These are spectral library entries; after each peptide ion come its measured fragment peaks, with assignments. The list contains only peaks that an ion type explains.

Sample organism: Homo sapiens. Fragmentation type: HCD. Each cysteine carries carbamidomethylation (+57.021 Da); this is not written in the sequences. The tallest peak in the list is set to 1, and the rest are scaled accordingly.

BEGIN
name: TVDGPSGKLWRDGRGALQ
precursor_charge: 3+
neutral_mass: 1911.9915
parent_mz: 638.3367
m/z, интенсивность, отнесение
101.071, 0.10, imm(Q)
129.065, 0.04, y1-H2O
130.049, 0.04, y1-NH3
147.076, 0.08, y1
173.128, 1.00, a2
183.112, 0.03, b2-H2O
185.128, 0.04, internal AL
186.122, 0.03, internal GK
201.123, 0.23, b2
316.147, 0.03, b3
533.287, 0.12, y15 3+
571.628, 0.06, y16 3+
586.319, 0.02, y10 2+
601.338, 0.10, y6
604.653, 0.03, y17 3+
632.330, 0.03, prec-H2O 3+
678.876, 0.04, y12 2+
716.370, 0.02, y7
722.392, 0.06, y13 2+
762.405, 0.02, y14-NH3 2+
770.916, 0.16, y14 2+
790.421, 0.03, y15-H2O 2+
790.917, 0.08, y15-NH3 2+
799.428, 0.58, y15 2+
847.935, 0.07, y16-H2O 2+
848.433, 0.13, y16-NH3 2+
856.941, 0.71, y16 2+
906.474, 0.02, y17 2+
END
ID confidence: 0.98

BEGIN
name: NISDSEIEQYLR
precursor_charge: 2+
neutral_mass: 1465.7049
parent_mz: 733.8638
m/z, интенсивность, отнесение
175.119, 0.15, y1
183.113, 0.12, internal IS-H2O
200.140, 0.94, a2
201.124, 0.03, internal IS
228.134, 0.20, b2
315.166, 0.03, b3
451.263, 0.05, y3
579.321, 0.06, y4
690.364, 0.04, y5-H2O
708.365, 0.20, y5
821.450, 0.17, y6
950.496, 0.12, y7
1037.522, 0.17, y8
1152.558, 0.17, y9
1239.588, 1.00, y10
END
ID confidence: 0.99